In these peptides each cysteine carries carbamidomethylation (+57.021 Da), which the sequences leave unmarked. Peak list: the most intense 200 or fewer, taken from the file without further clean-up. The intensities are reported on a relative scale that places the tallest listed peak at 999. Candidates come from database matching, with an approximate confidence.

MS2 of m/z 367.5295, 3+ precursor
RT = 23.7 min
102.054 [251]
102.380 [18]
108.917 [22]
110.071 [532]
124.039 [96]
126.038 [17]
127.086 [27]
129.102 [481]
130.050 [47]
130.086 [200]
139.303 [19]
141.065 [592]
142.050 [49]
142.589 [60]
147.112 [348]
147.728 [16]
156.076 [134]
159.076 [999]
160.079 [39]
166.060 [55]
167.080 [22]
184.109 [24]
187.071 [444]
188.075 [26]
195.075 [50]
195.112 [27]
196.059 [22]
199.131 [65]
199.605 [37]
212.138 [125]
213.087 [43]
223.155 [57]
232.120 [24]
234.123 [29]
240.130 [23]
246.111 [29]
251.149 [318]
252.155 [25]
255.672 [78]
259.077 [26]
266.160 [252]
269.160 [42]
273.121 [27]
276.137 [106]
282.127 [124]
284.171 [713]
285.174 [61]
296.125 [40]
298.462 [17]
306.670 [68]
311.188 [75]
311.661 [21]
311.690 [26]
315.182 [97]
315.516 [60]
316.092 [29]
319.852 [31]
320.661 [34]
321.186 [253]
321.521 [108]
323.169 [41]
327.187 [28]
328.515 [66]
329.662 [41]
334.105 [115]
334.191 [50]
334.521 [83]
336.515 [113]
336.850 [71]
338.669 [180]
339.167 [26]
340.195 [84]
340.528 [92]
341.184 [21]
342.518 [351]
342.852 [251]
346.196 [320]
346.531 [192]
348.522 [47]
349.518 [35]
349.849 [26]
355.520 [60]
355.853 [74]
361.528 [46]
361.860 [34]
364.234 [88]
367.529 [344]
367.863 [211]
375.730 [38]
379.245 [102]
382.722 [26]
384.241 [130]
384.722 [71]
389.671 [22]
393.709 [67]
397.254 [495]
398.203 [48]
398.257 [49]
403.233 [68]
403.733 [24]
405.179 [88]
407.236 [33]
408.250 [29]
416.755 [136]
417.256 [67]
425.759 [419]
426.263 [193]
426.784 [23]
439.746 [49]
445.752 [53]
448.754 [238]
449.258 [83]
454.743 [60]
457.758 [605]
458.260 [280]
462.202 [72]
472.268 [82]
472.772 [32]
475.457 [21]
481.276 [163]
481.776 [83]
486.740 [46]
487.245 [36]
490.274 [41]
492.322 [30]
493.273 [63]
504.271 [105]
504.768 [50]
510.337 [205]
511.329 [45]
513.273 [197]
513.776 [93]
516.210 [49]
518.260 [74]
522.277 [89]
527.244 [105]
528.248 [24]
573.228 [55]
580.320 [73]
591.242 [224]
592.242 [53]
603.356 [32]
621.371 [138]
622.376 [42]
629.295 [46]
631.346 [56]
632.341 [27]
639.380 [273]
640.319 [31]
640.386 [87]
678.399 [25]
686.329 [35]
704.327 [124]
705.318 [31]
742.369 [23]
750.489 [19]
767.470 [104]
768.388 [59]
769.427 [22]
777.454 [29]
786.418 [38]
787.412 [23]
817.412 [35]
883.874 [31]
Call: GEM(+15.99)KELLHK [0.99]
Monoisotopic mass: 1099.5696 Da | Error: -2.6 ppm | Taxon: Homo sapiens | Neutral mass: 1099.567 Da | Stretches of unproven order: none
Interpreted peaks:
147.112 → y1
284.171 → y2
142.589 → y2 2+
397.254 → y3
199.131 → y3 2+
510.337 → y4
255.672 → y4 2+
639.380 → y5
767.470 → y6
384.241 → y6 2+
457.758 → y7 2+
522.277 → y8 2+
348.522 → y8 3+
187.071 → b2
334.105 → b3
462.202 → b4
591.242 → b5
296.125 → b5 2+
704.327 → b6
817.412 → b7
129.102 → y1-H2O
130.086 → y1-NH3
266.160 → y2-H2O
379.245 → y3-H2O
621.371 → y5-H2O
311.188 → y5-H2O 2+
375.730 → y6-NH3 2+
425.759 → y7-CH4SO 2+
448.754 → y7-H2O 2+
513.273 → y8-H2O 2+
316.092 → b3-H2O
398.203 → b4-CH4SO
527.244 → b5-CH4SO
573.228 → b5-H2O
159.076 → a2
346.196 → prec-CH4SO 3+
361.528 → prec-H2O 3+
367.529 → prec 3+
223.155 → int. LH-CO
251.149 → int. LH
276.137 → int. M(+15.99)K
364.234 → int. LLH
405.179 → int. EM(+15.99)K
493.273 → int. ELLH
518.260 → int. M(+15.99)KEL
102.054 → E immonium
110.071 → H immonium
160.079 → a2 13C
188.075 → b2 13C
252.155 → int. LH 13C
285.174 → y2 13C
311.690 → y5-H2O 2+ 13C
346.531 → prec-CH4SO 3+ 13C
361.860 → prec-H2O 3+ 13C
367.863 → prec 3+ 13C
398.257 → y3 13C
426.263 → y7-CH4SO 2+ 13C
449.258 → y7-H2O 2+ 13C
458.260 → y7 2+ 13C
513.776 → y8-H2O 2+ 13C
528.248 → b5-CH4SO 13C
592.242 → b5 13C
622.376 → y5-H2O 13C
640.386 → y5 13C

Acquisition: The sample under study is from Homo sapiens. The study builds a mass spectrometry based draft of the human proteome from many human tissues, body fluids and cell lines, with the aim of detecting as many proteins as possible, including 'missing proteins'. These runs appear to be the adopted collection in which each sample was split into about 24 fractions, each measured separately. Protease used: trypsin. MS2 fragmentation method: HCD.